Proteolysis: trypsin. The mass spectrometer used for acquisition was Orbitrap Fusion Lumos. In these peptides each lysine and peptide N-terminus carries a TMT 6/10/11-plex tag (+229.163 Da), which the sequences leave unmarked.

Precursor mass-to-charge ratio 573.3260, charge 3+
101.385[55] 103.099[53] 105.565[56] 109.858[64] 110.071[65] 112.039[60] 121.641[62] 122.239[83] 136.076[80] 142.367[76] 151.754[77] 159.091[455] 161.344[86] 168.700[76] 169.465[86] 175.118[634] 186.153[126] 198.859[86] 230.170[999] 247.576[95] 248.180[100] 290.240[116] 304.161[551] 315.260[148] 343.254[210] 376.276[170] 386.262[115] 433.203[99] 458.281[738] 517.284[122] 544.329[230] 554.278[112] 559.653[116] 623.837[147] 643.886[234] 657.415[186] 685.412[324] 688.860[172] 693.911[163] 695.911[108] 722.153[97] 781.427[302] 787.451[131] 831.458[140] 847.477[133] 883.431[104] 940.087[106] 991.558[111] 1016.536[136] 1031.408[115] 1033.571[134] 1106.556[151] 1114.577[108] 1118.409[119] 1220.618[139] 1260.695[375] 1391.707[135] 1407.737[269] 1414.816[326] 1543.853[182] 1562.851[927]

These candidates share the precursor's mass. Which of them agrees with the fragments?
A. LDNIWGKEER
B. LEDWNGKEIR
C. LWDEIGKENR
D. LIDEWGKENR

LDNIWGKEER, labeled A. The b and y ions that match come to 12 for A, 4 for B, 3 for C and 3 for D.

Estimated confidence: 0.99
Peaks accounted for: [(230.170, "cleaved tag"), (458.281, "b2"), (175.118, "y1"), (304.161, "y2"), (159.091, "imm(W)"), (1260.695, "y8"), (1414.816, "b8"), (685.412, "b4"), (544.329, "a3"), (343.254, "b1"), (657.415, "a4"), (1543.853, "b9"), (315.260, "a1"), (1016.536, "y6-NH3"), (1033.571, "y6"), (847.477, "y5"), (517.284, "y6^2+"), (433.203, "y3")]